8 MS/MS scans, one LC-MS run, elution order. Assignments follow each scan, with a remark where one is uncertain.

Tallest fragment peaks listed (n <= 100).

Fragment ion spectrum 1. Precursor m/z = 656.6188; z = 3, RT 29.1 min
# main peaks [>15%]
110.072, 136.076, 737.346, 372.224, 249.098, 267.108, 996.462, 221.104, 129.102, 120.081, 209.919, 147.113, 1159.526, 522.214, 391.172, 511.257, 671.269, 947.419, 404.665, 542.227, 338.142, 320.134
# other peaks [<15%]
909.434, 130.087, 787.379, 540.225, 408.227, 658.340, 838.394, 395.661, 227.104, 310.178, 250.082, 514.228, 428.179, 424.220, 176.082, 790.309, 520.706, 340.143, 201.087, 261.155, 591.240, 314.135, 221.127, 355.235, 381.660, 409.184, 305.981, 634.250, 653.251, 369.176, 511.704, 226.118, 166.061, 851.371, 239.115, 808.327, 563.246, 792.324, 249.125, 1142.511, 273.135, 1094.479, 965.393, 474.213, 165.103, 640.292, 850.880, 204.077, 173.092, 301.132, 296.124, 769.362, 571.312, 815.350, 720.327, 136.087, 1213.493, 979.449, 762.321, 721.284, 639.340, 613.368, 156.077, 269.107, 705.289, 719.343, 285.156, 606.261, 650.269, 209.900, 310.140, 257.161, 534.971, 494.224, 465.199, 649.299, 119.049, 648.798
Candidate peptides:
1. EHAAMMHYSATPESNYK with an M+1 precursor	secure, 99%
Modifications: none
Calculated monoisotopic mass: 1965.8349 Da
Protein's organism: Clostridioides difficile
Fragment assignments: 110.072 immonium H, 129.102 y1-18, 130.087 y1-17, 136.076 immonium Y, 147.113 y1, 173.092 internal AT, 227.104 internal PE, 239.115 a2, 249.098 b2-18, 267.108 b2, 269.107 internal MH, 273.135 internal HY-28, 296.124 internal PES-18, 301.132 internal HY, 310.178 y2, 314.135 internal PES, 320.134 b3-18, 338.142 b3, 369.176 y6^2, 391.172 b4-18, 395.661 b7-18^2, 404.665 b7^2, 409.184 b4, 424.220 y3, 428.179 internal PESN, 494.224 y4-17, 511.257 y4, 520.706 b9-18^2, 522.214 b5-18, 540.225 b5, 591.240 internal PESNY, 640.292 y5, 648.798 y11^2, 649.299 y11^2+i, 653.251 b6-18, 671.269 b6, 719.343 y6-18, 720.327 y6-17, 737.346 y6, 790.309 b7-18, 808.327 b7, 815.350 y14^2, 838.394 y7, 850.880 y15^2, 909.434 y8, 979.449 y9-17, 996.462 y9, 1142.511 y10-17, 1159.526 y10

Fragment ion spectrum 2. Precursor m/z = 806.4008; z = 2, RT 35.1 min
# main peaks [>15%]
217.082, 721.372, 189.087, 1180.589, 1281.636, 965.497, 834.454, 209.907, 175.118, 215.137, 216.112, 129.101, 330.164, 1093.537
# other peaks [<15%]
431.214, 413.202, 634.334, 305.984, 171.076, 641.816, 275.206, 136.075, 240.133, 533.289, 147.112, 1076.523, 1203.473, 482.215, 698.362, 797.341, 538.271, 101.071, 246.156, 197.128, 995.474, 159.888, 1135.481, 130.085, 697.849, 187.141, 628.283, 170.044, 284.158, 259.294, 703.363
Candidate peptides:
1. SEITSQMISTEEKK with an M+1 precursor	secure, 99%
Modifications: none
Calculated monoisotopic mass: 1609.7869 Da
Protein's organism: Clostridioides difficile
Fragment assignments: 101.071 immonium Q, 129.101 y1-18, 130.085 y1-17, 147.112 y1, 189.087 a2, 197.128 internal IT-18, 215.137 internal IT, 217.082 b2, 275.206 y2, 330.164 b3, 413.202 b4-18, 431.214 b4, 533.289 y4, 538.271 y9-18^2, 628.283 b6-18, 634.334 y5, 703.363 y6-18, 721.372 y6, 834.454 y7, 965.497 y8, 1076.523 y9-17, 1093.537 y9, 1180.589 y10, 1281.636 y11

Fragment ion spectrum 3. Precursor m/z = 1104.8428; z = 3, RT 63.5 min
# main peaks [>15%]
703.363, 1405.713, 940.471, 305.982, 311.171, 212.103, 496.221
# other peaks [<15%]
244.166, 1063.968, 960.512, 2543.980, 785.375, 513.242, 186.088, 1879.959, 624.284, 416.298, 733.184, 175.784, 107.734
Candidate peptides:
1. GQNNVQGAC[+57.0215]DM[+15.9949]GALPN[+0.9840]VYPGYQNVTDDKIR with an M+1 precursor	uncertain, 55%
Fragment assignments: 186.088 b2, 416.298 y3, 496.221 b5-17, 513.242 b5, 703.363 y12^2, 940.471 y16^2, 960.512 y8, 1405.713 y12

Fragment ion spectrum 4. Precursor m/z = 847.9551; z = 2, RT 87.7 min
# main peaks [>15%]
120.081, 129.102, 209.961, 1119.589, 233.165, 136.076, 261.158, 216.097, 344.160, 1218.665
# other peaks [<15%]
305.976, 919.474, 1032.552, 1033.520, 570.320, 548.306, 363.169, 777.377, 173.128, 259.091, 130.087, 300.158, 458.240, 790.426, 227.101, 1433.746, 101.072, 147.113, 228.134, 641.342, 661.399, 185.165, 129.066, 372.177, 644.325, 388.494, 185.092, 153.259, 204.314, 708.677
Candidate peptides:
1. IFSQVSLEELSNSIK with an M+1 precursor	secure, 99%
Modifications: none
Calculated monoisotopic mass: 1692.8934 Da
Protein's organism: Clostridioides difficile
Fragment assignments: 101.072 immonium Q, 120.081 immonium F, 129.102 y1-18, 130.087 y1-17, 147.113 y1, 216.097 internal SQ, 228.134 internal QV, 233.165 a2, 259.091 internal EE, 261.158 b2, 363.169 internal FSQ, 372.177 internal LEE, 458.240 b4-18, 548.306 y5, 661.399 y6, 790.426 y7, 919.474 y8, 1032.552 y9, 1033.520 b9, 1119.589 y10, 1218.665 y11, 1433.746 y13

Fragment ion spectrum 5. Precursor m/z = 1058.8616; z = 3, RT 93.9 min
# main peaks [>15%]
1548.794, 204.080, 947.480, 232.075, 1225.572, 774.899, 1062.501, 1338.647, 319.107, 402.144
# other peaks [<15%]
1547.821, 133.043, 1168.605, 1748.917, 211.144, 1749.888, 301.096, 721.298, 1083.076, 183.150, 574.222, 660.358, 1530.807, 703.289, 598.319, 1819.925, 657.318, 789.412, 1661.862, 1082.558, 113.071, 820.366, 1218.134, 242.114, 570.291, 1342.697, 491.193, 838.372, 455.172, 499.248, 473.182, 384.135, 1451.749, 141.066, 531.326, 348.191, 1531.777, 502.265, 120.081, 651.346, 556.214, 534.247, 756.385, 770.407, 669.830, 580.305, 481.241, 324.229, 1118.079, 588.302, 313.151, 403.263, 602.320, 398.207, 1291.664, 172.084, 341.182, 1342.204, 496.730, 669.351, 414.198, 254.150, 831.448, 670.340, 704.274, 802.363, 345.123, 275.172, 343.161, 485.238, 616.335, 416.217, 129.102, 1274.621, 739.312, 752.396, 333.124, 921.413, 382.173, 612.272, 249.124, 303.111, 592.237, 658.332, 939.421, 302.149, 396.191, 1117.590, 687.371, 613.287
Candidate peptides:
1. C[+57.0215]ASTATFVTAGSSLASLPILYN[+0.9840]GTEEQKQK with an M+1 precursor	probable, 90%
Modifications: carbamidomethylation on C1 and deamidation on N22
Calculated monoisotopic mass: 3172.5598 Da
Protein's organism: Clostridioides difficile
Fragment assignments: 120.081 immonium F, 129.102 y1-18, 133.043 a1, 183.150 internal LP-28, 204.080 a2, 211.144 internal LP, 232.075 b2, 249.124 internal TF, 275.172 y2, 301.096 b3-18, 319.107 b3, 324.229 internal LPI, 348.191 internal TFV, 402.144 b4-18, 403.263 y3, 473.182 b5-18, 491.193 b5, 531.326 y4, 574.222 b6-18, 592.237 b6, 602.320 internal PILYN[+0.9840], 613.287 y10^2, 660.358 y5, 669.830 y11^2, 721.298 b7-18, 739.312 b7, 774.899 y13^2, 789.412 y6, 820.366 b8-18, 831.448 y14^2, 838.372 b8, 921.413 b9-18, 939.421 b9, 947.480 y8, 1062.501 y9, 1082.558 y20^2, 1118.079 y21^2, 1168.605 y22^2, 1218.134 y23^2, 1225.572 y10, 1291.664 y24^2, 1338.647 y11, 1342.204 y25^2, 1342.697 y25^2+i, 1451.749 y12, 1530.807 y13-18, 1531.777 y13-17, 1548.794 y13, 1661.862 y14, 1748.917 y15, 1819.925 y16

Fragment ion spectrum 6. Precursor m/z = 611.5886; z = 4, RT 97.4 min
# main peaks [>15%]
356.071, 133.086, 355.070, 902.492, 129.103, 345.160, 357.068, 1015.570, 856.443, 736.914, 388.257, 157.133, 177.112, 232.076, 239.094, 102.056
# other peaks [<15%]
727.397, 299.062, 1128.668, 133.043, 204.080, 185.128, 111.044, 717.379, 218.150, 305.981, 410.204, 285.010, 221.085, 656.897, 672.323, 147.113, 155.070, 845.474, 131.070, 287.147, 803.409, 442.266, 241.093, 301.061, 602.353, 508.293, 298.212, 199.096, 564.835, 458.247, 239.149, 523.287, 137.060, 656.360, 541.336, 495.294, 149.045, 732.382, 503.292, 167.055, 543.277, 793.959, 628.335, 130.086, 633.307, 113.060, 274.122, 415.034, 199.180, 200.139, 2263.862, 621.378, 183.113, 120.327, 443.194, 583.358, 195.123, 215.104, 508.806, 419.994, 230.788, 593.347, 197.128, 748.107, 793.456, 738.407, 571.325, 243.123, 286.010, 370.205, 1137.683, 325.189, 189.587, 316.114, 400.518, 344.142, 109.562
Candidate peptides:
1. LAKEVDAELC[+57.0215]AILLGKDVDGLAK with an M+2 precursor	secure, 99%
Modifications: carbamidomethylation on C10
Calculated monoisotopic mass: 2440.3247 Da
Protein's organism: Clostridioides difficile
Fragment assignments: 102.056 immonium E, 129.103 y1-18, 130.086 y1-17, 133.043 immonium C(cam), 147.113 y1, 157.133 a2, 185.128 b2, 200.139 y2-18, 218.150 y2, 298.212 internal AIL, 316.114 internal DAE, 345.160 internal LC[+57.0215]A, 388.257 y4, 442.266 b4, 458.247 internal LC[+57.0215]AI, 508.293 y10^2, 541.336 b5, 564.835 y11^2, 602.353 y6, 621.378 y12^2, 656.360 b6, 656.897 y13^2, 717.379 y7, 727.397 b7, 736.914 y14^2, 793.456 y15^2, 793.959 y15^2+i, 845.474 y8, 856.443 b8, 902.492 y9, 1015.570 y10, 1128.668 y11

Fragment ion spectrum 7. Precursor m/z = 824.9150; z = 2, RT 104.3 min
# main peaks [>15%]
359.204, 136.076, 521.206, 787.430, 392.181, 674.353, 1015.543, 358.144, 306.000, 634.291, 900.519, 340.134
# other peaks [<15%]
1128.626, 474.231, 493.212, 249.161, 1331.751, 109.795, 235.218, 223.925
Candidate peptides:
1. C[+39.9949]TIYLDIISLDPSR	favoured, 70%
Fragment assignments: 136.076 immonium Y, 340.134 b3-18, 358.144 b3, 359.204 y3, 392.181 internal YLD, 474.231 y4, 493.212 a4, 521.206 b4, 634.291 b5, 674.353 y6, 787.430 y7, 900.519 y8, 1015.543 y9, 1128.626 y10

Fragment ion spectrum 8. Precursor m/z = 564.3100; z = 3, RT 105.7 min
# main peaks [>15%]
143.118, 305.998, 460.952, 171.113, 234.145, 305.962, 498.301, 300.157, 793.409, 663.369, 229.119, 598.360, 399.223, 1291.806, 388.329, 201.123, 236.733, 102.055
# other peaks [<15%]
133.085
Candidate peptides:
1. GLEVVVVEAMDSILSK with an M+2 precursor	probable, 90%
Modifications: none
Calculated monoisotopic mass: 1687.9066 Da
Protein's organism: Clostridioides difficile
Fragment assignments: 102.055 immonium E, 143.118 a2, 171.113 b2, 201.123 internal SI, 229.119 internal EV, 234.145 y2, 300.157 b3, 399.223 b4, 498.301 b5, 793.409 y7

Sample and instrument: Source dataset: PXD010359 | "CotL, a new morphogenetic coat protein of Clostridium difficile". This sample is of Clostridioides difficile 630 origin. Experimental condition: strain: 630; material: spores; extract: total spore proteins, urea 8 M. Digested with trypsin. Note that the data were acquired on Q Exactive HF with HCD fragmentation.